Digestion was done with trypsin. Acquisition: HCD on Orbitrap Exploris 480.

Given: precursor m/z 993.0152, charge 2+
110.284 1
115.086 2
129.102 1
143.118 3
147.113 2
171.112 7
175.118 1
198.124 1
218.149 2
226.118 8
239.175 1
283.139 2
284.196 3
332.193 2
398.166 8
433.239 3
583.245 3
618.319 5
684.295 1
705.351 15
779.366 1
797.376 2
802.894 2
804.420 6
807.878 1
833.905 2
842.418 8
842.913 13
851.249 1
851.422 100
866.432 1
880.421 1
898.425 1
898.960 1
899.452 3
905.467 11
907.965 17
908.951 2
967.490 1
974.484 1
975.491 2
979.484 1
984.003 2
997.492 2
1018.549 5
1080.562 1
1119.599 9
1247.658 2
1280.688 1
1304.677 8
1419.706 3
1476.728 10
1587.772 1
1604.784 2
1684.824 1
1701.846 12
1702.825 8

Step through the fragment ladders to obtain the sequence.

A neutral mass of 1984.016 Da follows from the precursor at m/z 993.0152 with charge 2+.

Here is the y series, read from the C-terminus and starting from water plus a proton (19.018):
y1 147.113: +128.095 = K
y2 218.149: +71.036 = A
y3 332.193: +114.044 = N
y4 433.239: +101.046 = T
y6 618.319: +185.080 = maybe A + N, or G + Q; order not shown
y7 705.351: +87.032 = S
y8 804.420: +99.069 = V
y9 905.467: +101.047 = T
y10 1018.549: +113.082 = L/I
y11 1119.599: +101.050 = T
y12 1247.658: +128.059 = Q
y13 1304.677: +57.019 = G
y14 1419.706: +115.029 = D
y15 1476.728: +57.022 = G
y16 1604.784: +128.056 = Q
y17 1701.846: +97.062 = P
Interval from the last y ion to the full peptide (MH+): 283.18 = residues left unassigned

In the b series, reading runs from the N-terminus and begins at a proton (1.007):
b2 171.112: +170.105 = maybe A + V, or G + L/I; order not shown
b3 284.196: +113.084 = L/I
b 866.432: +582.236 = residues left unassigned
b 967.490: +101.058 = T
b 1080.562: +113.072 = L/I
b 1280.688: +200.126 = maybe L/I + S, or T + V; order not shown

What the steps support is <170.105>LPQGDGQTLTVS<185.080>TNAK; they leave the rest open. Read L as L or I.

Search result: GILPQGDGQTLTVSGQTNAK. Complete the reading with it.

GI weighs 170.106, for the gap of 170.105.
GQ weighs 185.080, for the gap of 185.080.
The peptide's calculated mass is 1984.023 Da.

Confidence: high
Assigned peaks: y_1-H2O at 129.10, a_2 at 143.12, y_1 at 147.11, b_2 at 171.11, internal PQ-CO at 198.12, y_2 at 218.15, internal PQ at 226.12, internal PQG at 283.14, b_3 at 284.20, y_3 at 332.19, internal PQGD at 398.17, y_4 at 433.24, internal PQGDGQ at 583.25, y_6 at 618.32, y_7 at 705.35, y_16++ at 802.89, y_8 at 804.42, y_17-H2O++ at 842.42, y_17-NH3++ at 842.91, y_17++ at 851.42, b_9 at 866.43, y_18-H2O++ at 898.96, y_18-NH3++ at 899.45, y_9 at 905.47, y_18++ at 907.97, b_10 at 967.49, prec-H2O++ at 984.00, y_10 at 1018.55, b_11 at 1080.56, y_11 at 1119.60, y_12 at 1247.66, b_13 at 1280.69, y_13 at 1304.68, y_14 at 1419.71, y_15 at 1476.73, y_16-NH3 at 1587.77, y_16 at 1604.78, y_17-NH3 at 1684.82, y_17 at 1701.85